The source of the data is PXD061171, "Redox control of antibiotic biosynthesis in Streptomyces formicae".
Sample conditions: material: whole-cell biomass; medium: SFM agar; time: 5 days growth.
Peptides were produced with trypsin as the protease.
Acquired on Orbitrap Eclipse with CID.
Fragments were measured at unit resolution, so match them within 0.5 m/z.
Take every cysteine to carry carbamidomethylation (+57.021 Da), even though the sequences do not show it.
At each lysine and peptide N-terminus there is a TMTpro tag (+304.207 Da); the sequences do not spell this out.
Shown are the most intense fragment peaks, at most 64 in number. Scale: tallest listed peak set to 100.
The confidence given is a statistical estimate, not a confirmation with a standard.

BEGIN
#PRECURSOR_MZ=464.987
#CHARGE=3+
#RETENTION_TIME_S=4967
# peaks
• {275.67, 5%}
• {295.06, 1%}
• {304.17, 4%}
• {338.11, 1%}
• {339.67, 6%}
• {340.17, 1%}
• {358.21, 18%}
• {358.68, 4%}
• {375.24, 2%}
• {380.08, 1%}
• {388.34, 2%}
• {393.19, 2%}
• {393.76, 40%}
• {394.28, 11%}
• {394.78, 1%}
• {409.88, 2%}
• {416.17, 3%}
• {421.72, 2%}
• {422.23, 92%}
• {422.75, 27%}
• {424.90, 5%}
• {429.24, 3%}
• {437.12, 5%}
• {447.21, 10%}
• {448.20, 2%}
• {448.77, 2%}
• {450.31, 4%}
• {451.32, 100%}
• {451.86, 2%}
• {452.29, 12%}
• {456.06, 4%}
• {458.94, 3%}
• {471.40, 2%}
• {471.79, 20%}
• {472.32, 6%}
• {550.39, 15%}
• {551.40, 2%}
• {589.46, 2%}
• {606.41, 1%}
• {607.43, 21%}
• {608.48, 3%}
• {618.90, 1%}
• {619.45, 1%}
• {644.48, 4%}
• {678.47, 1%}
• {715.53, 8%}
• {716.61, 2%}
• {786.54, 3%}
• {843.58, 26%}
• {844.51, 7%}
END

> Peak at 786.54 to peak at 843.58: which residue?
Peak-to-peak difference 57.04; matches glycine (G), residue mass 57.02.

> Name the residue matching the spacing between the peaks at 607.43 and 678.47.
The residue matching the gap of 71.04 is alanine (A), residue mass 71.04.

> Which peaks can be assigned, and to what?
275.67 = y2 2+; 304.17 = y3 2+; 339.67 = y4 2+; 358.21 = b4 2+; 375.24 = y5 2+; 393.76 = b5 2+; 422.23 = b6 2+; 451.32 = y1; 471.79 = b7 2+; 550.39 = y2; 551.40 = y2 iso1; 607.43 = y3; 608.48 = y3 iso1; 644.48 = b3; 678.47 = y4; 715.53 = b4; 716.61 = b4 iso1; 786.54 = b5; 843.58 = b6; 844.51 = b6 iso1

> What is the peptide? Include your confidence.
LLLAAGVK
Estimated probability: 0.99

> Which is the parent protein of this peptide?
NAD-dependent malic enzyme (J4032_31740, A0ABY3X089), residues 280 to 287 (other genes whose proteins hold it: 1).